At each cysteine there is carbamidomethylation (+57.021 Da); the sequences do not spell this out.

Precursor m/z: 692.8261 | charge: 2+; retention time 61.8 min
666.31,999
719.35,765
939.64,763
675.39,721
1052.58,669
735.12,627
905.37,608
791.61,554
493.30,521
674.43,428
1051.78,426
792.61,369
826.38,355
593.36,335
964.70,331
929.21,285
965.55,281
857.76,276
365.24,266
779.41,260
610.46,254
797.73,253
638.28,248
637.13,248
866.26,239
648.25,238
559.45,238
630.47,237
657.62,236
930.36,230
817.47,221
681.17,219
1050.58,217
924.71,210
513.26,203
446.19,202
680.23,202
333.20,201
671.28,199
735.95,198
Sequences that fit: {"FFEEICLLDQA": 0.80}
Observed mass: 1383.638 Da
Fragment ions:
b5: 666.31
y6: 719.35
b8: 1052.58
b6: 826.38
b5-H2O: 648.25
y5: 559.45
y4: 446.19
y3: 333.20

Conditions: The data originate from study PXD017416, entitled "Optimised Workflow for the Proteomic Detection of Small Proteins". organism=Bacillus subtilis subsp. subtilis str. 168. The sample: strain: 168 trp+; material: cells (intracellular proteins); extract: Lys-C digest; method: LTQ Orbitrap Elite, CID. Method used for fragmentation: CID. MS2 resolution: low (0.5 m/z tolerance).